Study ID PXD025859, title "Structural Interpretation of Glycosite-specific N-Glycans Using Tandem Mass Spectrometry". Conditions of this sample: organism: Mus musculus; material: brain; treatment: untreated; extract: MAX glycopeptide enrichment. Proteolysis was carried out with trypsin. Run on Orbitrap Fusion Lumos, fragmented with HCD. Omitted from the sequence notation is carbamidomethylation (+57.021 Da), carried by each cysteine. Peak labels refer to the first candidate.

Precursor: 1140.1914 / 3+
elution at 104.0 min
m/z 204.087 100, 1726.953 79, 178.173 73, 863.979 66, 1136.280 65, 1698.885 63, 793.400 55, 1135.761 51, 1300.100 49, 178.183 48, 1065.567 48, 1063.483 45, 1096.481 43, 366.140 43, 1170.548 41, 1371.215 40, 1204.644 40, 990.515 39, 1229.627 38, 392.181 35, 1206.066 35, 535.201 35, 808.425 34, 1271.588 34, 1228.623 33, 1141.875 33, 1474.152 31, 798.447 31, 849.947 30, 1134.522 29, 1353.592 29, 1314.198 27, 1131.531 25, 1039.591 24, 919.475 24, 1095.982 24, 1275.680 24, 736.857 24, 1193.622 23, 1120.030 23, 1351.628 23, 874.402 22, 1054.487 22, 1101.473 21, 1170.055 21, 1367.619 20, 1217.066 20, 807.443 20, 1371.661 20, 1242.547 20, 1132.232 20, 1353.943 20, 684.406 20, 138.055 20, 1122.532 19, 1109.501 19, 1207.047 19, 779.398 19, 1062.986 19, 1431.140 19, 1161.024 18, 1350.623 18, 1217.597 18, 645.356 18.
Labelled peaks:
* 645.36 = y6
* 808.43 = y7
* 1065.57 = y10
* 1228.62 = y11
* 392.18 = b3
* 990.52 = y9-H2O
* 1134.52 = parent-NH3^3
* 1229.63 = y11 13C
Proposed peptides:
  LYDVTFENAGMYQCIAENAYGSIYANAELK (possible)
Observed mass: 3417.552 Da